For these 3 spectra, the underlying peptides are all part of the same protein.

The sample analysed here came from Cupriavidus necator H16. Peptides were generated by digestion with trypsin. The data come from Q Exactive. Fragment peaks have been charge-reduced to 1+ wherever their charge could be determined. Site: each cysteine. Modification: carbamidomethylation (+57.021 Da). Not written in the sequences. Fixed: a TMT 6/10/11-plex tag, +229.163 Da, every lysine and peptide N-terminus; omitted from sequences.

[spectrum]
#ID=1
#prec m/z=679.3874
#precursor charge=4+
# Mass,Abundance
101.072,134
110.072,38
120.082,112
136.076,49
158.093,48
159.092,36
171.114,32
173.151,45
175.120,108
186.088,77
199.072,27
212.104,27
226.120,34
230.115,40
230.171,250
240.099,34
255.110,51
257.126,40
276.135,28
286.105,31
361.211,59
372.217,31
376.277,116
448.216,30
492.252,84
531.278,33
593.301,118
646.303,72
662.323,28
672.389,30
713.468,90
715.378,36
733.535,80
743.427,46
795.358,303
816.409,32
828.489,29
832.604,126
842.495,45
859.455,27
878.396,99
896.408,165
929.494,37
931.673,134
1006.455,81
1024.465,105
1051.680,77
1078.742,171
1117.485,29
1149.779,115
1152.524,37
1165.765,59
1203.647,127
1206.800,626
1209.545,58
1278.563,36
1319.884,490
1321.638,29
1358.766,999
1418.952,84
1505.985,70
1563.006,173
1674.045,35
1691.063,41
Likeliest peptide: MMTSDTQQGSVIGAFVVKK, 99%
Fragment ions: 101.072 is Q immonium | 120.082 is F immonium | 158.093 is int QG-CO | 171.114 is int IG | 186.088 is int QG | 212.104 is int TQ-H2O | 230.115 is int TQ | 230.171 is cleaved tag | 257.126 is int QQ | 276.135 is int GAF | 361.211 is b1 | 376.277 is y1 | 492.252 is b2 | 593.301 is b3 | 662.323 is b4-H2O | 733.535 is y2 | 795.358 is b5 | 832.604 is y3 | 878.396 is b6-H2O | 896.408 is b6 | 931.673 is y4 | 1006.455 is b7-H2O | 1024.465 is b7 | 1078.742 is y5 | 1149.779 is y6 | 1152.524 is b8 | 1206.800 is y7 | 1209.545 is b9 | 1278.563 is b10-H2O | 1319.884 is y8 | 1418.952 is y9 | 1505.985 is y10 | 1563.006 is y11 | 1674.045 is y12-NH3 | 1691.063 is y12

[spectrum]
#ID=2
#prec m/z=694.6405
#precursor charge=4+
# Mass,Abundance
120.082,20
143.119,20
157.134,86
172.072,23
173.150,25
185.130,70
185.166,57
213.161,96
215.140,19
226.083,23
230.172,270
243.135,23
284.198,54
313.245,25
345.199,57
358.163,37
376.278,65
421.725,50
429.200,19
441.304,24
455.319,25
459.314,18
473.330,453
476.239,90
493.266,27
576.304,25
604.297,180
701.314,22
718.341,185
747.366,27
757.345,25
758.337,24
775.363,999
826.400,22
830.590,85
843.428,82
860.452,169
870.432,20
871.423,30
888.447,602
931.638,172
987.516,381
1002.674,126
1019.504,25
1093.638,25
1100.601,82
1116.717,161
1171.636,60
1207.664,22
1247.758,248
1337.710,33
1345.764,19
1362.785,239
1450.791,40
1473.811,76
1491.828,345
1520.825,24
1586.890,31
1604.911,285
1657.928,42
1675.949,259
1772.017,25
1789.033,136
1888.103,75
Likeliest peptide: DMQNGIVLAIEDMNATKPK, 99%
Fragment ions: 157.134 is int LA-CO | 172.072 is int NG | 185.130 is int LA | 185.166 is int IV-CO | 213.161 is int IV | 215.140 is int IE-CO | 230.172 is cleaved tag | 243.135 is int IE | 284.198 is int VLA | 345.199 is b1 | 358.163 is int IED | 376.278 is y1 | 429.200 is int AIED | 441.304 is int TK-H2O | 455.319 is y2-H2O | 459.314 is int TK | 473.330 is y2 | 476.239 is b2 | 576.304 is a3 | 604.297 is b3 | 701.314 is b4-NH3 | 718.341 is b4 | 747.366 is a5 | 757.345 is b5-H2O | 758.337 is b5-NH3 | 775.363 is b5 | 830.590 is y3 | 860.452 is a6 | 870.432 is b6-H2O | 871.423 is b6-NH3 | 888.447 is b6 | 931.638 is y4 | 987.516 is b7 | 1002.674 is y5 | 1100.601 is b8 | 1116.717 is y6 | 1171.636 is b9 | 1207.664 is y18-NH3++ | 1247.758 is y7 | 1345.764 is y8-NH3 | 1362.785 is y8 | 1473.811 is y9-H2O | 1491.828 is y9 | 1586.890 is y10-H2O | 1604.911 is y10 | 1657.928 is y11-H2O | 1675.949 is y11 | 1772.017 is y12-NH3 | 1789.033 is y12 | 1888.103 is y13

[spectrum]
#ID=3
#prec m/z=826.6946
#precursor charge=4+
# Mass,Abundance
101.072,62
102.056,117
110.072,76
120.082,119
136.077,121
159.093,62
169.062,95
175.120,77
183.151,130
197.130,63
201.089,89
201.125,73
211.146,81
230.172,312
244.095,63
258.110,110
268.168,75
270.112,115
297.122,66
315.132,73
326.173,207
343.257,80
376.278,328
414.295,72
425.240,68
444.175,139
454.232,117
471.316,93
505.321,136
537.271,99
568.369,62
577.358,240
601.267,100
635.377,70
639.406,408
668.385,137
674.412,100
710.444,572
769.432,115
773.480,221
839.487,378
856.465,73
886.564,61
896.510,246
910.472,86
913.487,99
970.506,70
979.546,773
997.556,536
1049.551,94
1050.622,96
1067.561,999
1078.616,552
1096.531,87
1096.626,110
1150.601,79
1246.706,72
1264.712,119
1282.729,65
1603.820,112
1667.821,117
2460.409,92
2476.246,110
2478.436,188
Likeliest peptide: LAGPAAEGTVVSLAGLPLDQM(ox)PGGSTYEK, 99%
Fragment ions: 101.072 is Q immonium | 102.056 is E immonium | 136.077 is Y immonium | 183.151 is int LP-CO | 201.089 is int AE | 201.125 is int TV | 211.146 is int LP | 230.172 is cleaved tag | 244.095 is int DQ | 258.110 is int AEG | 268.168 is int GLP | 326.173 is int PLD | 343.257 is b1 | 376.278 is y1 | 414.295 is b2 | 454.232 is int PLDQ | 471.316 is b3 | 505.321 is y2 | 568.369 is b4 | 601.267 is int PLDQM(ox) | 639.406 is b5 | 668.385 is y3 | 710.444 is b6 | 769.432 is y4 | 839.487 is b7 | 856.465 is y5 | 896.510 is b8 | 910.472 is y15-H2O++ | 913.487 is y6 | 970.506 is y7 | 979.546 is b9-H2O | 997.556 is b9 | 1049.551 is y8-H2O | 1067.561 is y8 | 1078.616 is b10-H2O | 1096.626 is b10 | 1150.601 is y9-CH4SO | 1264.712 is b12-H2O | 1282.729 is b12 | 1603.820 is y13-CH4SO | 1667.821 is y13

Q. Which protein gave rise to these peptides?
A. ABC-type transporter, periplasmic component: HAAT family (H16_A3630, Q0K5N4).

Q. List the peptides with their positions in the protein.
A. DMQNGIVLAIEDMNATKPK (50-68), MMTSDTQQGSVIGAFVVKK (148-166), LAGPAAEGTVVSLAGLPLDQMPGGSTYEK (267-295).

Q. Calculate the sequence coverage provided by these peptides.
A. Coverage: 67 of 383 residues, 17%.